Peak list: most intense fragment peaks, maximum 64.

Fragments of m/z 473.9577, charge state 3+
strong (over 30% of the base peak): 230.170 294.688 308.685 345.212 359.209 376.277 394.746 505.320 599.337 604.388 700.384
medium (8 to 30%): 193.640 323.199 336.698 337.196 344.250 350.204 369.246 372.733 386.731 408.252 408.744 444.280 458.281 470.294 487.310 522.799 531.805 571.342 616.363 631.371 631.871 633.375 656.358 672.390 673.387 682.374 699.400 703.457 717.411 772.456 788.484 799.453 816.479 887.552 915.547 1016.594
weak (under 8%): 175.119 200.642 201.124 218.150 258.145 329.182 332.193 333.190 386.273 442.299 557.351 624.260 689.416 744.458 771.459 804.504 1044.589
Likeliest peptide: [+229.1629]-RTETVVEK[+229.1629]
Conf.: 0.99
Mass error: +1.0 ppm
Explained intensity: 61%
Bond coverage: 6 of 7
Protein: Plexin-B1 (Plxnb1, D3ZDX5)
Residues the ladder does not order: T2-E3
Assignments: 376.277 = y1, 505.320 = y2, 604.388 = y3, 703.457 = y4, 804.504 = y5, 386.273 = b1, 193.640 = b1^2+, 616.363 = b3, 308.685 = b3^2+, 717.411 = b4, 359.209 = b4^2+, 816.479 = b5, 408.744 = b5^2+, 915.547 = b6, 458.281 = b6^2+, 1044.589 = b7, 522.799 = b7^2+, 487.310 = y2-H2O, 1016.594 = y7-H2O, 470.294 = b2-NH3, 599.337 = b3-NH3, 699.400 = b4-H2O, 700.384 = b4-NH3, 350.204 = b4-H2O^2+, 799.453 = b5-NH3, 689.416 = a4, 788.484 = a5, 887.552 = a6, 201.124 = int TV, 230.170 = whole tag

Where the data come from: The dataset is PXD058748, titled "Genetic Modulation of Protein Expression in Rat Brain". Organism: Rattus norvegicus. Recorded for this sample: material: whole brain. enzyme=trypsin. MS instrument: Orbitrap Fusion | fragmentation: HCD.